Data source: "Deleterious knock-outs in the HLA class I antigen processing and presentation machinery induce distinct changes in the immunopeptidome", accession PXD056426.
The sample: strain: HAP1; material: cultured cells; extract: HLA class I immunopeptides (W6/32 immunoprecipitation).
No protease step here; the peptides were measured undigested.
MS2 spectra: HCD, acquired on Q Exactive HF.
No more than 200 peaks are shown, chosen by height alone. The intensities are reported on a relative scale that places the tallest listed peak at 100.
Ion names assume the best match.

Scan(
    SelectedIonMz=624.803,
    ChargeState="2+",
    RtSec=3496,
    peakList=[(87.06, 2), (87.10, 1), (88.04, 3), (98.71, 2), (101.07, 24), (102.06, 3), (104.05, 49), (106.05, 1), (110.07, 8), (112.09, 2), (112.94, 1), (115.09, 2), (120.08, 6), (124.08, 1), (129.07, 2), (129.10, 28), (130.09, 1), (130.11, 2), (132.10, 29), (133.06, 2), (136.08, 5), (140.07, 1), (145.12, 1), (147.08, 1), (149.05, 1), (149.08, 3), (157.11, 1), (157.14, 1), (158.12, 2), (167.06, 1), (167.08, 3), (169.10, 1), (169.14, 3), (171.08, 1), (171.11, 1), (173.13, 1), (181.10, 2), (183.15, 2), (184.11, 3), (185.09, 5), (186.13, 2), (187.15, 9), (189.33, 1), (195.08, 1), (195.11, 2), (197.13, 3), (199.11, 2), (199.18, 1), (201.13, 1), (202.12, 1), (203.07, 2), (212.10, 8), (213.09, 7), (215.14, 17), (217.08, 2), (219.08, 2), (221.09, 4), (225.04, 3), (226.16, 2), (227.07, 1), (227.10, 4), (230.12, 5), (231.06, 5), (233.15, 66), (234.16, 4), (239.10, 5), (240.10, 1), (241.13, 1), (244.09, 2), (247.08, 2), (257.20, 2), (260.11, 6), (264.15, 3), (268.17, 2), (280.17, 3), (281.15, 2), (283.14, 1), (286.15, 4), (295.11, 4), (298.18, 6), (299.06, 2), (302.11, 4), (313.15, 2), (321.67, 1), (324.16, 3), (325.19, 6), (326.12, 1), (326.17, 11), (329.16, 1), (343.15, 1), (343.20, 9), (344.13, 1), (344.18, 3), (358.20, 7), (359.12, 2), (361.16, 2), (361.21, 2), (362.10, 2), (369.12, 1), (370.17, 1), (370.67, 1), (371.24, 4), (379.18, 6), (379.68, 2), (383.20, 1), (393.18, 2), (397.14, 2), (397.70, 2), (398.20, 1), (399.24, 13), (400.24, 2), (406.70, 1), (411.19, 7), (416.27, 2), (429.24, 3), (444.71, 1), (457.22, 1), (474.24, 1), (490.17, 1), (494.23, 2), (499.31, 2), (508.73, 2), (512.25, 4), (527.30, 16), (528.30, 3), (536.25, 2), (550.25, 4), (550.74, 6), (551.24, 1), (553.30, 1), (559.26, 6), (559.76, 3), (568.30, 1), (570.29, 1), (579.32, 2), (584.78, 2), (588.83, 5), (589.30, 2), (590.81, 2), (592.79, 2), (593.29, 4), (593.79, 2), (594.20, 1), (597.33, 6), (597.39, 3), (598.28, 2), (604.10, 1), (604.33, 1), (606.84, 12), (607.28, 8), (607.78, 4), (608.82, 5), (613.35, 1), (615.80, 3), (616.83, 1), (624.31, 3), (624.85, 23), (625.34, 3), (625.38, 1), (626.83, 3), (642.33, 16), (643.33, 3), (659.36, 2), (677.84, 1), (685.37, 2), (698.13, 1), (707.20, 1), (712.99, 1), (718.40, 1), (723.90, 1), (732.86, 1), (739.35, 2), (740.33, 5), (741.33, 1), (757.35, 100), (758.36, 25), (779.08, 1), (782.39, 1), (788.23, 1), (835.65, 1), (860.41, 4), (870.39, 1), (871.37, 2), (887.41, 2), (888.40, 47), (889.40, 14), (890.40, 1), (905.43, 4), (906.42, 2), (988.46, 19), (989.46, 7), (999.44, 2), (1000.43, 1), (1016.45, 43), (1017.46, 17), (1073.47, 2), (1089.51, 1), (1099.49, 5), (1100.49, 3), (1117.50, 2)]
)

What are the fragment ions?
132.10	y1 +L
233.15	y2 +T
361.21	y3 +Q
607.28	y5 +DM
286.15	b2 +RE
399.24	b3 +I
527.30	b4 +Q
642.33	b5 +D
321.67	b5 2+
757.35	b6 +D
379.18	b6 2+
888.40	b7 +M
444.71	b7 2+
1016.45	b8 +Q
508.73	b8 2+
1117.50	b9 +T
559.26	b9 2+
215.14	y2-H2O
343.20	y3-H2O
344.18	y3-NH3
474.24	y4-H2O
313.15	b5-NH3 2+
739.35	b6-H2O
740.33	b6-NH3
370.17	b6-H2O 2+
370.67	b6-NH3 2+
870.39	b7-H2O
871.37	b7-NH3
999.44	b8-NH3
1099.49	b9-H2O
550.25	b9-H2O 2+
550.74	b9-NH3 2+
371.24	a3
499.31	a4
860.41	a7
988.46	a8
1089.51	a9
615.80	precursor-H2O 2+
202.12	internal QT-CO
203.07	internal DD-CO
212.10	internal QT-H2O
219.08	internal DM-CO
230.12	internal QT
231.06	internal DD
244.09	internal QD
247.08	internal DM
260.11	internal MQ
343.15	internal MQT-H2O
359.12	internal QDD
361.16	internal MQT
362.10	internal DDM
490.17	internal QDDM
88.04	immonium D
101.07	immonium Q
102.06	immonium E
104.05	immonium M
112.09	immonium R-NH3
234.16	y2 iso1
379.68	b6 2+ iso1
400.24	b3 iso1
528.30	b4 iso1
551.24	b9-NH3 2+ iso1
559.76	b9 2+ iso1
643.33	b5 iso1
741.33	b6-NH3 iso1
758.36	b6 iso1
889.40	b7 iso1
890.40	b7 iso2
989.46	a8 iso1
1000.43	b8-NH3 iso1
1017.46	b8 iso1
1100.49	b9-H2O iso1

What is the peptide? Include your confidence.
REIQDDMQTL, 99%

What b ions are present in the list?
b2, b3, b4, b5, b6, b7, b8 and b9.

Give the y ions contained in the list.
y1, y2, y3 and y5.

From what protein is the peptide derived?
Structural maintenance of chromosomes flexible hinge domain-containing protein 1 (SMCHD1, A6NHR9), residues 393 to 402.

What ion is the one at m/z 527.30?
m/z 527.30 is identified as b4, representing the first 4 residues (REIQ), charge 1+.